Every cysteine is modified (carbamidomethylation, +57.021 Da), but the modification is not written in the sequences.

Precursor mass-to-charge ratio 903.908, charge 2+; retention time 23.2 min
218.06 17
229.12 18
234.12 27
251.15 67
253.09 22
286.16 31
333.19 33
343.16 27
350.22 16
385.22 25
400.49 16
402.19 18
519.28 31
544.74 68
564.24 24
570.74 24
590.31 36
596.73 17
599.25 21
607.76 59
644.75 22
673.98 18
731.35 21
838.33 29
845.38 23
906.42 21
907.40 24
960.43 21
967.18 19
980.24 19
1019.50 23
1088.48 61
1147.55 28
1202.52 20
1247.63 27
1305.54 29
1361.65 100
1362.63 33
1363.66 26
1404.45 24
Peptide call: LHVHDENNECGIGDVV
Match confidence: moderate, 75%
Competing matches: none
Labelled peaks:
218.06 17 ?
229.12 18 ?
234.12 27 ?
251.15 67 b2+
253.09 22 ?
286.16 31 ?
333.19 33 ?
343.16 27 ?
350.22 16 b3+
385.22 25 ?
400.49 16 ?
402.19 18 ?
519.28 31 ?
544.74 68 b9++
564.24 24 ?
570.74 24 ?
590.31 36 ?
596.73 17 ?
599.25 21 ?
607.76 59 ?
644.75 22 b11-NH3++
673.98 18 ?
731.35 21 b6+
838.33 29 ?
845.38 23 b7+
906.42 21 ?
907.40 24 ?
960.43 21 ?
967.18 19 ?
980.24 19 ?
1019.50 23 ?
1088.48 61 b9+
1147.55 28 ?
1202.52 20 ?
1247.63 27 ?
1305.54 29 b11+
1361.65 100 ?
1362.63 33 ?
1363.66 26 ?
1404.45 24 ?

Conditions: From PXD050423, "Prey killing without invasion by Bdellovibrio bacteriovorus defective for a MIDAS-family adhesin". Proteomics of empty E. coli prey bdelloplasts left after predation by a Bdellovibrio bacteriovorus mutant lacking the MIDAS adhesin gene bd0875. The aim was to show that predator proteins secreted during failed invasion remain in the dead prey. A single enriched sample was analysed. Sample details: organism: Escherichia coli prey with Bdellovibrio bacteriovorus predator; strain: B. bacteriovorus HD100 Δbd0875 on E. coli S17-1; material: empty bdelloplasts enriched by Percoll gradient; genotype: predator deletion of bd0875 (MIDAS adhesin). enzyme=trypsin. Spectra from Q Exactive, fragmentation method HCD.